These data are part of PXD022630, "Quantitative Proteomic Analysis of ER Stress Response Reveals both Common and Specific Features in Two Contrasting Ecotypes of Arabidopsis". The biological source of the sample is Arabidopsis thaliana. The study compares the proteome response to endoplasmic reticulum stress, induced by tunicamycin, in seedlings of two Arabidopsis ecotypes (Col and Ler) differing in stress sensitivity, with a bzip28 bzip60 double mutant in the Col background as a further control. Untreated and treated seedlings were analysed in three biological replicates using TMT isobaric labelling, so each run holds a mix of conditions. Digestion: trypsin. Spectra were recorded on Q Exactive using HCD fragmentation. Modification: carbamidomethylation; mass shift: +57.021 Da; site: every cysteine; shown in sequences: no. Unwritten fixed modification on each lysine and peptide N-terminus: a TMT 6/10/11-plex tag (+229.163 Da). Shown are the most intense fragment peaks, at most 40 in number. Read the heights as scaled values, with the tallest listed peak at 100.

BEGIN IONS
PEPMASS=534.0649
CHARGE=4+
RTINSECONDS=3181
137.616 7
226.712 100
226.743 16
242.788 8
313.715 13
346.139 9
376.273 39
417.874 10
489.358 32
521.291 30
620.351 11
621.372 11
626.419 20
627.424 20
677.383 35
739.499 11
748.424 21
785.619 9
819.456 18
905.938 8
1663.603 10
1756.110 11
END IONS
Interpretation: YAGVGAAIEYAVLHLK
How sure: very high
PTMs: only the fixed ones
Chemical formula: C95[13C]8H163N21[15N]2O25
Monoisotopic mass: 2132.2400 Da
Bond coverage: 9 of 15
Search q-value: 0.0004
Observed mass: 2132.230 Da
Order taken from the database: Y1-G3, I8-V12
Explained peaks:
313.72: y3++
376.27: y1
489.36: y2
521.29: b3
620.35: b4
626.42: y3
677.38: b5
739.50: y4
748.42: b6
819.46: b7